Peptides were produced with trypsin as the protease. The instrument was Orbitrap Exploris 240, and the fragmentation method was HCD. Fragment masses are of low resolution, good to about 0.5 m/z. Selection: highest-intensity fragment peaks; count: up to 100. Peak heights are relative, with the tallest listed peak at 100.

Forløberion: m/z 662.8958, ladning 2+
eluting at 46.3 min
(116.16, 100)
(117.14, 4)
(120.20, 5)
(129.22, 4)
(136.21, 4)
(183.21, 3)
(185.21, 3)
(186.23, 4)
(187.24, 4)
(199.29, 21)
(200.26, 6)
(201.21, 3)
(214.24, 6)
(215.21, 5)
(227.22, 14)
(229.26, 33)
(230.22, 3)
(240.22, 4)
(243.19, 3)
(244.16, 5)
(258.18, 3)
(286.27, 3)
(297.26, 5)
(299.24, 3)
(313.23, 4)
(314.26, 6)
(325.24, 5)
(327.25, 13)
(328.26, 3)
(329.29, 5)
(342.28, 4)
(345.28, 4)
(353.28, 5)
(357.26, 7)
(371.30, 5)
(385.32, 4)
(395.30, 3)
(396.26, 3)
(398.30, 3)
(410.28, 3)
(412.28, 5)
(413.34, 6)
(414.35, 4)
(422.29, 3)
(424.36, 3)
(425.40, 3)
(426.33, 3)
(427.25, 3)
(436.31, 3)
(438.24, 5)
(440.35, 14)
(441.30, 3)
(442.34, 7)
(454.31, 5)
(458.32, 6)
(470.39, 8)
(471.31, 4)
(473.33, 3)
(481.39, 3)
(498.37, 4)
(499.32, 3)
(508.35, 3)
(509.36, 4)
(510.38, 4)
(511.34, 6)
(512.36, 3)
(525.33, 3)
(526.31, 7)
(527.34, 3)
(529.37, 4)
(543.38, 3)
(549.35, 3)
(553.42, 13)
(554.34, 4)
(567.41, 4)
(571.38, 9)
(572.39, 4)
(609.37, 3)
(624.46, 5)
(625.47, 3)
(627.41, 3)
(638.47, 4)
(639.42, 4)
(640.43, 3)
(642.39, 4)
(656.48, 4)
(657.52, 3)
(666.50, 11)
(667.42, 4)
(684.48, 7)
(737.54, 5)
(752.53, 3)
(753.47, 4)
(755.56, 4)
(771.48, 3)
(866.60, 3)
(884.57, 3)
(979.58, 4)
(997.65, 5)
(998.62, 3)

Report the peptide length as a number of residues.
Peptide length = 14 residues.

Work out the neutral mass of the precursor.
Taking the proton mass 1.00728 off the m/z and then multiplying by 2 gives 1323.777 Da.

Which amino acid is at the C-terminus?
P (proline).

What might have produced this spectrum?
1. LLSGVTIAQGGVLP - very strong, 99%

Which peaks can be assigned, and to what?
116.16 (y(1)); 229.26 (y(2)); 385.32 (y(4)); 227.22 (b(2)); 314.26 (b(3)); 371.30 (b(4)); 470.39 (b(5)); 571.38 (b(6)); 684.48 (b(7)); 755.56 (b(8)); 997.65 (b(11)); 424.36 (y(5)-H2O); 353.28 (b(4)-H2O); 553.42 (b(6)-H2O); 666.50 (b(7)-H2O); 866.60 (b(9)-NH3); 979.58 (b(11)-H2O); 199.29 (a(2)); 286.27 (a(3)); 543.38 (a(6)); 471.31 (b(5) isotope); 554.34 (b(6)-H2O isotope); 572.39 (b(6) isotope); 667.42 (b(7)-H2O isotope); 998.62 (b(11) isotope)

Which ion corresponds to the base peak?
m/z 116.16 is due to y(1), that is, the last residue (P), charge 1+.

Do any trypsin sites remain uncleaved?
There are none.